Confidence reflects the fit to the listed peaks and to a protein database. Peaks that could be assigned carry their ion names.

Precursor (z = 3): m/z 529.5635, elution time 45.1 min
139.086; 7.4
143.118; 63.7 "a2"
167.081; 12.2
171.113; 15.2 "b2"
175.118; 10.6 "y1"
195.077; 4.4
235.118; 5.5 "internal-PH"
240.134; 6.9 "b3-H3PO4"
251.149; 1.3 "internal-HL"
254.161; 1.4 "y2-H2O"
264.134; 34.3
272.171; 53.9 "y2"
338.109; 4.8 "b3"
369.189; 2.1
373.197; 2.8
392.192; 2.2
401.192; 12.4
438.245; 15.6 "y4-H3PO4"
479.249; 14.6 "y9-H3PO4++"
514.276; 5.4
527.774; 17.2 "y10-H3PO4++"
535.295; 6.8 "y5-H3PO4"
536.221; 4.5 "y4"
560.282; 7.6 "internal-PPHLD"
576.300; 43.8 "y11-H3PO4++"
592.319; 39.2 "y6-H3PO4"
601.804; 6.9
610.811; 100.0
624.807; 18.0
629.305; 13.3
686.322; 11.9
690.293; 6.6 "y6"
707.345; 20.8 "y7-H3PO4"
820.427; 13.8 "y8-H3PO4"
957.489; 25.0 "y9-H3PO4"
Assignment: AVS(ph)PPHLDGPPS(ph)PR [99%]
Modified residues: phosphorylation on S3 and phosphorylation on S12 | Chemical formula: C63H101N19O25P2 | Bonds covered: 6 of 13 | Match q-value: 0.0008 | Source protein: Protein PML (PML, P29590)

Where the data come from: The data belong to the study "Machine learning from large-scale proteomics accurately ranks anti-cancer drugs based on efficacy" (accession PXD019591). The origin of the sample is Homo sapiens. Experimental condition: material: cancer cell line. Proteins were digested with trypsin. Source instrument: Q Exactive Plus.